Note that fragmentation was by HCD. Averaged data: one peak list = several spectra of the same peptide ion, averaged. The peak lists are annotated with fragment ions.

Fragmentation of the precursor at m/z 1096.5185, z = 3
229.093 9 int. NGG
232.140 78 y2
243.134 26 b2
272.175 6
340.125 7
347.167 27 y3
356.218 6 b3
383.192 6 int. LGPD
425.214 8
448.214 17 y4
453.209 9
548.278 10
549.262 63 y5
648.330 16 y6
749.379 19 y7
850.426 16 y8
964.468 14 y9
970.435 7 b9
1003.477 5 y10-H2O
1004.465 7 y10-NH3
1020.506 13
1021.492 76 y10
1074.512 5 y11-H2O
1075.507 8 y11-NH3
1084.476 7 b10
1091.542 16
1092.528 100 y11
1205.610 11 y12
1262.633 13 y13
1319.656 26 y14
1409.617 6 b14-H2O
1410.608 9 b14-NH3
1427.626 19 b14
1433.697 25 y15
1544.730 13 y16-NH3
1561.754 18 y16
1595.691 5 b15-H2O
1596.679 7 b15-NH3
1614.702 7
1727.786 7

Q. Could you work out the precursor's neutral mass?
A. 3286.534 Da, calculated as (m/z − 1.00728) × 3.

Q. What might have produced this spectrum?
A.
* LELGPDSEENTGGQWIQNGGIAGNTTVTTN[Deamidated]GR (0.99)

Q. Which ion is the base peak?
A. What appears at m/z 1092.528 is y11, namely the last 11 residues (AGNTTVTTNGR), charge 1+.